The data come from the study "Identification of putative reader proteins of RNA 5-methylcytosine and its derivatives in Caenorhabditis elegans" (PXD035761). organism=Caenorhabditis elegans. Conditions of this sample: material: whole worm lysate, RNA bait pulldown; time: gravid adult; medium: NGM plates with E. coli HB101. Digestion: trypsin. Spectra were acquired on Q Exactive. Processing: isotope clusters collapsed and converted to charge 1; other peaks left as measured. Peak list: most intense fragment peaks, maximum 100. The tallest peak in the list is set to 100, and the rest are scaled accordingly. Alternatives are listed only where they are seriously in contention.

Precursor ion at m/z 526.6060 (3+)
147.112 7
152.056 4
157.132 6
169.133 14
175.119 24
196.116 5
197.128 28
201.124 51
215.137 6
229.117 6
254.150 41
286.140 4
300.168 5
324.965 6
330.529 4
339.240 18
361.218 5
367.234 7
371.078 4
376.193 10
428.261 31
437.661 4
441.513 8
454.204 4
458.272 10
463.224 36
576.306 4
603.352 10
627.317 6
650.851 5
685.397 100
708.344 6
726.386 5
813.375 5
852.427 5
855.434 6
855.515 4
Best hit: GGRAEGVVEFLSGGSR (0.90)
Modified residues: none; Chemical formula: C66H108N22O23; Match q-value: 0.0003; From protein: Staphylococcal nuclease domain-containing protein 1 (tsn-1, Q19328); Protein positions: 523-538; Residues whose order the peaks leave open: G1-V7, G13-S15
Matched peaks:
463.224  y5
175.119  y1
376.193  y4
855.434  b9
627.317  b7
852.427  y8
726.386  b8
454.204  b5-NH3
576.306  y6